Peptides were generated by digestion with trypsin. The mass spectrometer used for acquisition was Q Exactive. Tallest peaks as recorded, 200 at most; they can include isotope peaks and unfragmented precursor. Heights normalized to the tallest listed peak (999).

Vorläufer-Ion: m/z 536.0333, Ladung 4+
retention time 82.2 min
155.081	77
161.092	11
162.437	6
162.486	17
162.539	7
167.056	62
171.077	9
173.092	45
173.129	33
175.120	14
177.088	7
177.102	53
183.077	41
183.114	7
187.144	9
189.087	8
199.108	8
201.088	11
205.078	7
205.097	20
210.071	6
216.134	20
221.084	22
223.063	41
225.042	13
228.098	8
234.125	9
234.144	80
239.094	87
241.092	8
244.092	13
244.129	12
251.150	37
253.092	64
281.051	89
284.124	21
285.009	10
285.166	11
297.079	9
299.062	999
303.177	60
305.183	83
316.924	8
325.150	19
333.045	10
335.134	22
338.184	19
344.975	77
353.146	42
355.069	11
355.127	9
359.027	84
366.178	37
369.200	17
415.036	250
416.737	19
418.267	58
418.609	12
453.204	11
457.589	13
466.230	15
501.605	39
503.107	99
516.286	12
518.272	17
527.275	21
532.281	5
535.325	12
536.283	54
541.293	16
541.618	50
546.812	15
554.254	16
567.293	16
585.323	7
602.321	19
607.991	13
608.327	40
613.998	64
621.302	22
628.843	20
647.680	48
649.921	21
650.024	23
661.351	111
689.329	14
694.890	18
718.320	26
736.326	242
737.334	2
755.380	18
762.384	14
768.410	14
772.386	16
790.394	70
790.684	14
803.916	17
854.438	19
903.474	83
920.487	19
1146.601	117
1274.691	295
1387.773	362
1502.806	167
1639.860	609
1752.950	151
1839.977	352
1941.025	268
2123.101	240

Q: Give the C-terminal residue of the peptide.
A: K (lysine).

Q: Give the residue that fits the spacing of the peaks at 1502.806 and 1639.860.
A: Gap 137.054: histidine (H), residue mass 137.059.

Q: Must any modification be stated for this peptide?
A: No, none.

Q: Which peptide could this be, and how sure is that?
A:
#1 EATSLHDIKDKLENELASK 0.99

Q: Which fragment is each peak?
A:
mz,ion
161.092,internal-TS-CO
171.077,internal-TS-H2O
173.092,a2
183.077,b2-H2O
189.087,internal-TS
201.088,b2
216.134,y2-H2O
234.144,y2
244.092,internal-EN
244.129,internal-KD
251.150,internal-LH
253.092,internal-HD
284.124,b3-H2O
305.183,y3
338.184,internal-SLH
366.178,internal-LHD
418.267,y4
501.605,y13+++
516.286,y9++
613.998,y16+++
621.302,b6-H2O
628.843,y11-H2O++
647.680,y17+++
661.351,y6
736.326,b7-H2O
737.334,b7-H2O iso1
772.386,y7-H2O
790.394,y7
903.474,y8
920.487,y16++
1146.601,y10
1274.691,y11
1387.773,y12
1502.806,y13
1639.860,y14
1752.950,y15
1839.977,y16
1941.025,y17

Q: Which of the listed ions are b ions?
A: b2.

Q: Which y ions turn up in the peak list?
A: y2, y3, y4, y6, y7, y8, y9, y10, y11, y12, y13, y14, y15, y16 and y17.

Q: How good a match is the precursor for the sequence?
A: The m/z should be 536.0326 in theory, so the error is +1.4 ppm.